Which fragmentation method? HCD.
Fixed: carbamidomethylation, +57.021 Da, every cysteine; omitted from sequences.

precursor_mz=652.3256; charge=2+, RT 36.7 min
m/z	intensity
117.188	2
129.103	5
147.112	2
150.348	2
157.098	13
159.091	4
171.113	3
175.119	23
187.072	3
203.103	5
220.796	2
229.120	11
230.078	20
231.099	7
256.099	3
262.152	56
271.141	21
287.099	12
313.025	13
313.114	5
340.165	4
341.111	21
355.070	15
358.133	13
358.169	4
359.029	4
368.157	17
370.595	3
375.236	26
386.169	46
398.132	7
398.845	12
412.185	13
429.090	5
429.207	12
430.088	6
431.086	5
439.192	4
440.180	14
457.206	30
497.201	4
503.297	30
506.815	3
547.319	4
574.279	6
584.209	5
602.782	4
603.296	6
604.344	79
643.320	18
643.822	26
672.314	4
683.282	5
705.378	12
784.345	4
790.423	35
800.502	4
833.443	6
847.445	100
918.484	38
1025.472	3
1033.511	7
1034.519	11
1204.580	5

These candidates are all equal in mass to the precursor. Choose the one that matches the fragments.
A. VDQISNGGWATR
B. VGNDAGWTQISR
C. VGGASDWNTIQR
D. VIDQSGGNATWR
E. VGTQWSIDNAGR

(B)

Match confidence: almost certain, 99%
Marked peaks: [(847.445, "y7+"), (604.344, "y5+"), (262.152, "y2+"), (386.169, "b4+"), (918.484, "y8+"), (790.423, "y6+"), (503.297, "y4+"), (457.206, "b5+"), (643.822, "p-H2O++ isotope"), (375.236, "y3+"), (175.119, "y1+"), (271.141, "b3+"), (230.078, "internal-ND"), (643.320, "p-H2O++"), (368.157, "b4-H2O+"), (440.180, "b5-NH3+"), (157.098, "b2+"), (287.099, "internal-GND"), (1033.511, "y9+"), (574.279, "y10++"), (1204.580, "y11+"), (129.103, "a2+"), (683.282, "b7-NH3+"), (497.201, "b6-NH3+"), (159.091, "Imm-W"), (439.192, "b5-H2O+"), (1025.472, "b10-NH3+"), (187.072, "internal-DA")]